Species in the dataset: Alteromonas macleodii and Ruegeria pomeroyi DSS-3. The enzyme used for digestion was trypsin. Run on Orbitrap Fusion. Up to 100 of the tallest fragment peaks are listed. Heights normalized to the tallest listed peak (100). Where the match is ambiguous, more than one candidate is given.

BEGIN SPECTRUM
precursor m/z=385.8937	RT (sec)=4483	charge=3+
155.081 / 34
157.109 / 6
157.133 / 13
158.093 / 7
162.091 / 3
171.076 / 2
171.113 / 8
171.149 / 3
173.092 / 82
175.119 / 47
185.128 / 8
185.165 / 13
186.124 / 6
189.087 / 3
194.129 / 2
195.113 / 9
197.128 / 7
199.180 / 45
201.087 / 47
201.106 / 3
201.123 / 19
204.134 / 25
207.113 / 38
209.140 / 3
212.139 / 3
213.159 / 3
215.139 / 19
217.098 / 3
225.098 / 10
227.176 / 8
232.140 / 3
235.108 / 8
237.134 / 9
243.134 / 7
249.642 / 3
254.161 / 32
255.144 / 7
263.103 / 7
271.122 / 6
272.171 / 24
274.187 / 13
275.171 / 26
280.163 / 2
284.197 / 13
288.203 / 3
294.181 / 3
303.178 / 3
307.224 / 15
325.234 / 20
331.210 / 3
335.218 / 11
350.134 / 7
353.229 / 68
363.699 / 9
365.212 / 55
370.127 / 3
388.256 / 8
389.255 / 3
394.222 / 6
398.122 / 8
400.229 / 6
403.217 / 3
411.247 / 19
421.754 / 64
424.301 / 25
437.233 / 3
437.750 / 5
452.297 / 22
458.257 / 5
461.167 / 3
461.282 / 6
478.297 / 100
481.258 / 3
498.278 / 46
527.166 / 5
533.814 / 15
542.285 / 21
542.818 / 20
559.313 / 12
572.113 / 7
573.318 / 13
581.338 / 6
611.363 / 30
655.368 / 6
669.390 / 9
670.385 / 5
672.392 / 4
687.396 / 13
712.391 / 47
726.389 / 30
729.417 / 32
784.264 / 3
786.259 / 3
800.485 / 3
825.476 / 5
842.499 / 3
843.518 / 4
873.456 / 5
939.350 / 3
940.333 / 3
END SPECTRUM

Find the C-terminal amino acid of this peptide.
Arginine, R.

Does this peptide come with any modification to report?
No modification to report.

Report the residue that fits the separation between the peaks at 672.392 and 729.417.
The step is 57.025; glycine (G) has residue mass 57.021 and matches it.

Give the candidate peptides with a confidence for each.
AELIGIMRPR
Match confidence: secure
Not ruled out: n/a

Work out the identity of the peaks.
y1-H2O at 157.109, y1-NH3 at 158.093, internal-IG at 171.113, a2 at 173.092, y1 at 175.119, internal-LI-CO at 199.180, b2 at 201.087, internal-EL-CO at 215.139, internal-LI at 227.176, internal-EL at 243.134, y2-H2O at 254.161, y2-NH3 at 255.144, y2 at 272.171, y4++ at 280.163, internal-LIG at 284.197, y6++ at 365.212, y3-NH3 at 411.247, y7++ at 421.754, internal-GIMR at 458.257, y8++ at 478.297, y9-H2O++ at 533.814, y4-NH3 at 542.285, y9++ at 542.818, y4 at 559.313, y5-NH3 at 655.368, y5 at 672.392, y6-NH3 at 712.391, y6 at 729.417, y7-NH3 at 825.476, y7 at 842.499

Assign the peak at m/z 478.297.
m/z 478.297 is labelled y8++, which refers to the last 8 residues (LIGIMRPR), charge 2+.

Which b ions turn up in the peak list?
b2.

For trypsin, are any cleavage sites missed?
No missed sites.

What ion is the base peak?
The ion y8++ gives the peak at m/z 478.297; it corresponds to the last 8 residues (LIGIMRPR), charge 2+.